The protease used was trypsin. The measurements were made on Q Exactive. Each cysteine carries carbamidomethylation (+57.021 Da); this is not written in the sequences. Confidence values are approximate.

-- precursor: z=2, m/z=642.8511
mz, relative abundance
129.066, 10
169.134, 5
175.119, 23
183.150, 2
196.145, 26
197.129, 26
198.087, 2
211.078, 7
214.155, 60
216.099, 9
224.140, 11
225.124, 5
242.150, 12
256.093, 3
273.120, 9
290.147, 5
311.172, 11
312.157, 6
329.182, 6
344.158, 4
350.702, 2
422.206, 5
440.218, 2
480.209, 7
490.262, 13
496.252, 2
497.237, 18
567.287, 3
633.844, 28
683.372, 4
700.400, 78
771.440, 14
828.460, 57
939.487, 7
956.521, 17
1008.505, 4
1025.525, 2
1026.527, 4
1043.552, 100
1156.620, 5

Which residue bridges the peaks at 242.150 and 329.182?
Gap: 87.032 | Match: serine (S) | Residue mass: 87.032

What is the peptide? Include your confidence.
QISQGAPITVDR
Reliability: 0.99

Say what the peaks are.
129.066 → internal GA
175.119 → y1
198.087 → internal SQ-H2O
214.155 → a2
216.099 → internal SQ
224.140 → b2-H2O
225.124 → b2-NH3
242.150 → b2
273.120 → y2-NH3
290.147 → y2
311.172 → b3-H2O
312.157 → b3-NH3
329.182 → b3
344.158 → internal SQGA
350.702 → y6^2
440.218 → b4-NH3
490.262 → y4
496.252 → b5-H2O
497.237 → b5-NH3
567.287 → b6-H2O
633.844 → parent-H2O^2
683.372 → y6-NH3
700.400 → y6
771.440 → y7
828.460 → y8
939.487 → y9-NH3
956.521 → y9
1026.527 → y10-NH3
1043.552 → y10

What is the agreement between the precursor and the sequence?
Against the calculated m/z of 642.8490, the error is +3.3 ppm.